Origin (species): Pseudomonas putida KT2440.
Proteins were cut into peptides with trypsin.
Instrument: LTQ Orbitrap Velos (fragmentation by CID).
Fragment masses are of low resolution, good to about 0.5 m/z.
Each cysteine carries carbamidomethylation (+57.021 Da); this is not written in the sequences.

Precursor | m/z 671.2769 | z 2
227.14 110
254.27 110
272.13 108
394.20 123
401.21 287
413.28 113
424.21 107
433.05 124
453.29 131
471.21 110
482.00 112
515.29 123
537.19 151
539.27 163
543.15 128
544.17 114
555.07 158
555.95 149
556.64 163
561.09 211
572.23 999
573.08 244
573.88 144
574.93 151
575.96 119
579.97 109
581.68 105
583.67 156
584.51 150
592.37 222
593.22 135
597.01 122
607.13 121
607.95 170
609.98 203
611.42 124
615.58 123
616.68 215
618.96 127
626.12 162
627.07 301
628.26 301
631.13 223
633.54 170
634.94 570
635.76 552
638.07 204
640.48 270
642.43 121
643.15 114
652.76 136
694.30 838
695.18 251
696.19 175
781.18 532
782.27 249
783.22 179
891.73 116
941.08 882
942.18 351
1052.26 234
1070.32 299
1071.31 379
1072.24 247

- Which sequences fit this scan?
  TGIECSPCFDR (firm, 99%)

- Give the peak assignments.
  [(272.13, "b3"), (401.21, "b4"), (471.21, "y7(2+)"), (543.15, "b5-H2O"), (561.09, "b5"), (592.37, "y9(2+)"), (597.01, "y4"), (694.30, "y5"), (695.18, "y5 M+1"), (781.18, "y6"), (782.27, "y6 M+1"), (941.08, "y7"), (942.18, "y7 M+1"), (1052.26, "b9"), (1070.32, "y8")]

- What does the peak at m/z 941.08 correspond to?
  You are looking at y7 at m/z 941.08, which corresponds to the last 7 residues (CSPCFDR), charge 1+.

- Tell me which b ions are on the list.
  b3, b4, b5 and b9.

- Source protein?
  lipopolysaccharide heptosyltransferase II (waaF, Q88QZ3), residues 301 to 311.

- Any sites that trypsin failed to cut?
  No missed sites.